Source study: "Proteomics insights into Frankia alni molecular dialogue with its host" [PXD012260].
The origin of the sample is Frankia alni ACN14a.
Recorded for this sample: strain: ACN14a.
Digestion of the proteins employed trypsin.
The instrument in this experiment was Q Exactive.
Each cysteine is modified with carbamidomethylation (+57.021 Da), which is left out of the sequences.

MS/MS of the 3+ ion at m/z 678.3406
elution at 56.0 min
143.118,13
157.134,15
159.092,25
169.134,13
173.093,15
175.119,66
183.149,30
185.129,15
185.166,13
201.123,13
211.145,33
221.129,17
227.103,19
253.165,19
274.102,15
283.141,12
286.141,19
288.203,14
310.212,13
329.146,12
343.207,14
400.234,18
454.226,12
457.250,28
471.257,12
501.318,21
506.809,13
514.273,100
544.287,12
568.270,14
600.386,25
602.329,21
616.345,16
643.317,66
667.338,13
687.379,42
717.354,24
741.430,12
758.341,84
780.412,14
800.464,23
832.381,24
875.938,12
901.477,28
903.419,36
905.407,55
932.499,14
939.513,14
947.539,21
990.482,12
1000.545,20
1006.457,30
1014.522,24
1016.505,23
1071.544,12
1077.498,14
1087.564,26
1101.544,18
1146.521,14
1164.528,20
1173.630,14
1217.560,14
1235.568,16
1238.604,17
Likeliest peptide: DGIGGVSVLASATFDEGGGPAR
Chance of being right: 90%
Alternatives: none found
Formula: C86H137N25O32
Theoretical neutral mass: 2031.9861 Da
Intensity explained: 44%
Backbone bonds with an ion: 13 of 21
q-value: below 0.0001
Source protein: Phosphoribosylformylglycinamidine synthase subunit PurL (purL, Q0RB35)
Position in protein: 260-281
Protein's organism: Frankia alni
Measured neutral mass: 2032.000 Da
Order not shown by the fragments: D1-I3, G4-L9, P20-A21
Fragment annotation: 157.134 [internal LA-CO], 173.093 [internal AT], 175.119 [y1], 185.129 [internal LA], 283.141 [internal GGPA], 286.141 [b3], 343.207 [y3], 400.234 [y4], 457.250 [y5], 514.273 [y6], 568.270 [b7-H2O], 643.317 [y7], 667.338 [b8-H2O], 758.341 [y8], 905.407 [y9], 1006.457 [y10], 1077.498 [y11], 1146.521 [y12-H2O], 1164.528 [y12], 1217.560 [y13-H2O], 1235.568 [y13]